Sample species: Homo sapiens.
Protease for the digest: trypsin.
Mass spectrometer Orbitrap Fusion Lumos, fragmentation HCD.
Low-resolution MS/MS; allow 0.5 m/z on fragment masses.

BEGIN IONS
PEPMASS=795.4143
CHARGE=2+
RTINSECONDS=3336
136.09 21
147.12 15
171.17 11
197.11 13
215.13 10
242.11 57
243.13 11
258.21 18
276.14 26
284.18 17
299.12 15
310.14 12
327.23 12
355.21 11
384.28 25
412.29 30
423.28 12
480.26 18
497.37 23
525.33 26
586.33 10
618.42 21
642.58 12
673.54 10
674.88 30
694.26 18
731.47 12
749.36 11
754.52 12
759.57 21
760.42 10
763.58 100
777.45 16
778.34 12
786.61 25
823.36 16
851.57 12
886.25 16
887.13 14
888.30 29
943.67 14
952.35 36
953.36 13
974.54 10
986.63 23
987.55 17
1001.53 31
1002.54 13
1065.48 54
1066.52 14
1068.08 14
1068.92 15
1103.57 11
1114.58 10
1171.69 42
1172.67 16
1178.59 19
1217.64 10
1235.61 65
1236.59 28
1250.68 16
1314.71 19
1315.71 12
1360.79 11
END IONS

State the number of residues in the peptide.
14 residues in total.

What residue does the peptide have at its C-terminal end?
K = lysine.

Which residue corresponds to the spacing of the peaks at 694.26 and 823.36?
They sit 129.10 apart, and that matches glutamate (E) (residue mass 129.04).

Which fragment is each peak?
y10	1235.61
b3	242.11
y8	1065.48
a11	1171.69
y7	952.35
y11(2+)	674.88
b5	412.29
y10 isotope	1236.59
y2	276.14
b6	525.33
precursor-H2O(2+)	786.61
a5	384.28
a6	497.37
y10(2+)	618.42
b12	1314.71
y9	1178.59
y5	694.26
y6	823.36
y1	147.12
y8 isotope	1066.52
y7 isotope	953.36
b12 isotope	1315.71
y12(2+)	731.47
a4	327.23
b4	355.21
b8-H2O	749.36

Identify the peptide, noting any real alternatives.
AGLLGLLEEM(ox)RDEK (almost certain)

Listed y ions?
y1, y2, y5, y6, y7, y8, y9, y10, y11 and y12.

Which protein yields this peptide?
Myosin-13 (MYH13, Q9UKX3), residues 771 to 784; the same sequence is also encoded elsewhere (other genes: 2).

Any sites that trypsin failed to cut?
Yes, 1: after R11.